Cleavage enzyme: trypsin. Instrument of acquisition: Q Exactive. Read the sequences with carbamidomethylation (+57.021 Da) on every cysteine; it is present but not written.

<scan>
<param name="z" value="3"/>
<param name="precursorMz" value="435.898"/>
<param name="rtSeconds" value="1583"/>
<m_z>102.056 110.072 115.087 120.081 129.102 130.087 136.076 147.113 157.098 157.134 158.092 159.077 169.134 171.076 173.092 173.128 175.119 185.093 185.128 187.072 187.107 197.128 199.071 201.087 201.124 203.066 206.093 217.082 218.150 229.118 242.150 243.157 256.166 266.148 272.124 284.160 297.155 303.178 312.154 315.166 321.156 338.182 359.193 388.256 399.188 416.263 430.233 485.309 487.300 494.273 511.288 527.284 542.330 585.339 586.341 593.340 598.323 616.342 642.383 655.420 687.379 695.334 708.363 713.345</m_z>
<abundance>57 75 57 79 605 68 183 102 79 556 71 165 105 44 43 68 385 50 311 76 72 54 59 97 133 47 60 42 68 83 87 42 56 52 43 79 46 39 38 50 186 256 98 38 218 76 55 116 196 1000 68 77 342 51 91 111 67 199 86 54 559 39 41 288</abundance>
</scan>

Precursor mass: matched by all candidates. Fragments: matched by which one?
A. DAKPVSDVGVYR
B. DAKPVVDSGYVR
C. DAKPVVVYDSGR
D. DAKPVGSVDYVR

A
The number of matched b and y ions is 10 for A, 5 for B, 4 for C and 4 for D.

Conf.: very strong, 99%
Explained peaks:
136.076 → imm(Y)
158.092 → y1-NH3
159.077 → a2
175.119 → y1
187.072 → b2
266.148 → int. PVS-H2O
272.124 → int. DVG
284.160 → int. PVS
297.155 → b3-H2O
315.166 → b3
321.156 → y2-NH3
338.182 → y2
399.188 → int. PVSD
494.273 → y4
511.288 → b5
593.340 → y5
598.323 → b6
695.334 → b7-H2O
708.363 → y6
713.345 → b7
Probably co-isolated: ALAEALQR (2+), giving b2 185.128, b3 256.166, y2 303.178, y3 416.263, y4 487.300, y5 616.342, y6 687.379